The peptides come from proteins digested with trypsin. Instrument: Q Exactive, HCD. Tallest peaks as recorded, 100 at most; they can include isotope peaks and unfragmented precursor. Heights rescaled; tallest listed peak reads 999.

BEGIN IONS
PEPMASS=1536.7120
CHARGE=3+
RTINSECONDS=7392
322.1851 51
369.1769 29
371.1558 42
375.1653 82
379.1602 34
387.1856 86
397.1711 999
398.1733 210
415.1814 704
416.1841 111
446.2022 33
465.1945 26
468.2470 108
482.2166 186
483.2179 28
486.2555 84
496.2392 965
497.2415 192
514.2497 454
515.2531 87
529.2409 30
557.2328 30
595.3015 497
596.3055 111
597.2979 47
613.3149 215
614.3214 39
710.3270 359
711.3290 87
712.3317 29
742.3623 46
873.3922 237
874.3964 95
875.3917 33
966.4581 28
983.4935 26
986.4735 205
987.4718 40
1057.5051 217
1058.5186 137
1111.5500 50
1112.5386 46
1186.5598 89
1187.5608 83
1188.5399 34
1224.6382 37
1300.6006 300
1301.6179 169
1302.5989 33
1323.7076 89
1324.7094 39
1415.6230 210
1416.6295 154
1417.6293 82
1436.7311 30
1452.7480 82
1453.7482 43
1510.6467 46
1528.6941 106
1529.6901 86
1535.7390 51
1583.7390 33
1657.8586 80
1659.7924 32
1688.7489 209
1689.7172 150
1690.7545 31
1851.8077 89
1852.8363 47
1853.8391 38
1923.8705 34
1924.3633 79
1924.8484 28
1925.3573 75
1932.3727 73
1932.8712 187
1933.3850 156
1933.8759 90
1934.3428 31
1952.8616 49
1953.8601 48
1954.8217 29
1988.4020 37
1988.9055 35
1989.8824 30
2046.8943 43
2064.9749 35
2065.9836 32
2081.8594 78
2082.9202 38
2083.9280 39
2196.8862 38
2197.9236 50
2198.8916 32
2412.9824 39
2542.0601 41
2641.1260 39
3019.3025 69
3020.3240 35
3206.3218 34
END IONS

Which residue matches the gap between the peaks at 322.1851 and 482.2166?
The peaks are 160.0315 apart, matching cysteine (C) with carbamidomethylation with residue mass 160.0306.

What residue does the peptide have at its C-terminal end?
Arginine, symbol R.

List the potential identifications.
VSDTVVEPYNATLSIHQLVEN(+0.98)TDETYC(+57.02)IDNEALYDIC(+57.02)FR [85%]

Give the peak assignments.
y2 at 322.1851; int(PYN) at 375.1653; int(PYNA) at 446.2022; y3-NH3 at 465.1945; y3 at 482.2166; y3 isotope at 483.2179; y4 at 595.3015; y4 isotope at 596.3055; y5 at 710.3270; y5 isotope at 711.3290; y5 2nd isotope at 712.3317; y6 at 873.3922; y6 isotope at 874.3964; y7 at 986.4735; y7 isotope at 987.4718; y8 at 1057.5051; y9 at 1186.5598; y9 isotope at 1187.5608; y10 at 1300.6006; y11 at 1415.6230; y11 isotope at 1416.6295; y11 2nd isotope at 1417.6293; y12 at 1528.6941; y12 isotope at 1529.6901; y13 at 1688.7489; y14 at 1851.8077; y15 at 1952.8616; y15 isotope at 1953.8601; y16 at 2081.8594; y17 at 2196.8862; y19 at 2412.9824; y20 at 2542.0601; y21 at 2641.1260; y24 at 3019.3025; y24 isotope at 3020.3240

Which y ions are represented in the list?
y2, y3, y4, y5, y6, y7, y8, y9, y10, y11, y12, y13, y14, y15, y16, y17, y19, y20, y21 and y24.

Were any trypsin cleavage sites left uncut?
No, none.